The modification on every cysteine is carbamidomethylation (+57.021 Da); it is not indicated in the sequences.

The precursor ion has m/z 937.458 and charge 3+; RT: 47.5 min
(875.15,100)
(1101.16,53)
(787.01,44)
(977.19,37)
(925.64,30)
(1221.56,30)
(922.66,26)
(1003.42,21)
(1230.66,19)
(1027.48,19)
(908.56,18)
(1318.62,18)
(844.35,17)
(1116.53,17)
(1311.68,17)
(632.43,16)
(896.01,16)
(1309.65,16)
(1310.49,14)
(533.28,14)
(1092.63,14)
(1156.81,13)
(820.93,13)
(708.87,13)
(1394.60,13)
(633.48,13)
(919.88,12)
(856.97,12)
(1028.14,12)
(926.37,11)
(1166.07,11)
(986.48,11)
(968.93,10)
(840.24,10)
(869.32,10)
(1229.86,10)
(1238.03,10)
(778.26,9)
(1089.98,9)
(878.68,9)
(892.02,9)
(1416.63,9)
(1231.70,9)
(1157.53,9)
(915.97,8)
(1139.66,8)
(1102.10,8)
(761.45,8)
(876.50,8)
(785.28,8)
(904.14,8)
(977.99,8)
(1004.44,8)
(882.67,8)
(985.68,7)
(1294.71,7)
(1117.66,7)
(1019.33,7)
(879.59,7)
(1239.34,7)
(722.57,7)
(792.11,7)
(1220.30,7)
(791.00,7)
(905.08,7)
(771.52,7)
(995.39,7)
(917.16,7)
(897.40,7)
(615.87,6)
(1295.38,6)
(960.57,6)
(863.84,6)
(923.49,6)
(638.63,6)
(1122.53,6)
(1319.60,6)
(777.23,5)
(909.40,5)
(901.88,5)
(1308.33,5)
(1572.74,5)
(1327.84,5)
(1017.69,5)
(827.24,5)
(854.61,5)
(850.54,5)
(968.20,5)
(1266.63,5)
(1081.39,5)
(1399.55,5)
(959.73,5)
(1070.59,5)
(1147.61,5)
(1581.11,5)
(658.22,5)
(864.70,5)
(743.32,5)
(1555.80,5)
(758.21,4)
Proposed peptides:
- TSYEEFTHKDGVWNLQNEVTKER: 99%
Mods: none | Molecular formula: C123H184N34O42 | Matched intensity: 49% | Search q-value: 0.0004 | Species: Homo sapiens | Neutral mass: 2809.352 Da
Fragment matches: 875.15 (y(21)+++), 1101.16 (y(18)++), 787.01 (y(13)++), 977.19 (y(16)++), 1003.42 (y(8)+), 1230.66 (y(10)+), 1027.48 (y(17)++), 908.56 (y(15)++), 1318.62 (b(22)++), 844.35 (y(14)++), 1116.53 (y(9)+), 1311.68 (y(21)++), 632.43 (y(5)+), 1309.65 (b(22)-H2O++), 533.28 (y(4)+), 708.87 (y(11)++), 1394.60 (b(12)+), 1166.07 (y(19)++), 986.48 (y(8)-NH3+), 840.24 (b(7)-H2O+), 1089.98 (b(18)++), 1416.63 (y(11)+), 1231.70 (y(10)+ 13C), 1139.66 (b(19)++), 761.45 (y(6)+), 1004.44 (y(8)+ 13C), 1117.66 (y(9)+ 13C), 791.00 (b(13)++), 995.39 (b(8)+), 1572.74 (y(13)+), 1555.80 (y(13)-NH3+)

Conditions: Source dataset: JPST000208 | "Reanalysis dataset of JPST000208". Derived from Homo sapiens. Conditions of this sample: material: cultured cells; health: colorectal cancer; mixed cell lines: SW480 (non-metastatic) and SW620 (metastatic). The sample was digested using trypsin. The instrument used was LTQ Orbitrap Velos. Fragments were measured at unit resolution, so match them within 0.5 m/z.